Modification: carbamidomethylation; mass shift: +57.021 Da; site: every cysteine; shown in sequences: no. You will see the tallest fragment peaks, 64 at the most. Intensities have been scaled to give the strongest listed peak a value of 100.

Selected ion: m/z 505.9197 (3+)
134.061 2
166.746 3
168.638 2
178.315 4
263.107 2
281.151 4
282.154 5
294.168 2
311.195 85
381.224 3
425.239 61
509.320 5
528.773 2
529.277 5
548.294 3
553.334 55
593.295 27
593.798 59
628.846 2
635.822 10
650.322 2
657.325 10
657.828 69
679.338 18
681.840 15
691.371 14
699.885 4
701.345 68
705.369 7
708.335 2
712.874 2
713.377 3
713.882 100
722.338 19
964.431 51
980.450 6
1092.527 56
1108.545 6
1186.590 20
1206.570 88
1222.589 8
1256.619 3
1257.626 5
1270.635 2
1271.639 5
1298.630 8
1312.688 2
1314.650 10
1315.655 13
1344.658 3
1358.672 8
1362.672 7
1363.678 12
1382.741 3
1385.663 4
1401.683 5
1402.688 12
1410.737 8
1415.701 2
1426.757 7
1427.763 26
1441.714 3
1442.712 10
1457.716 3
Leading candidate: HRNKRTCSEQSL [confident]
PTMs: only the fixed ones; Elemental formula: C59H102N24O21S; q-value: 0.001; Source protein: Isoform 2 of Mannan-binding lectin serine protease 2 (MASP2, O00187-2); Position in protein: 174-185; Neutral mass: 1514.737 Da; Order not fixed by the main ion series: R5-S8
Fragment annotation:
294.168	b2
311.195	c2
425.239	c3
529.277	c8^2+
553.334	c4
593.798	c9^2+
657.828	c10^2+
681.840	z11^2+
701.345	c11^2+
964.431	z8
980.450	y8
1092.527	z9
1108.545	y9
1186.590	c9
1206.570	z10
1222.589	y10
1314.650	c10
1315.655	c10 M+1
1362.672	z11
1363.678	z11+1
1401.683	c11

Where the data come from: The sample under study is from Homo sapiens. The sample: method: Orbitrap Fusion Lumos, chymotrypsin digest, EThcD. The digest was prepared with chymotrypsin. The fragmentation method was EThcD.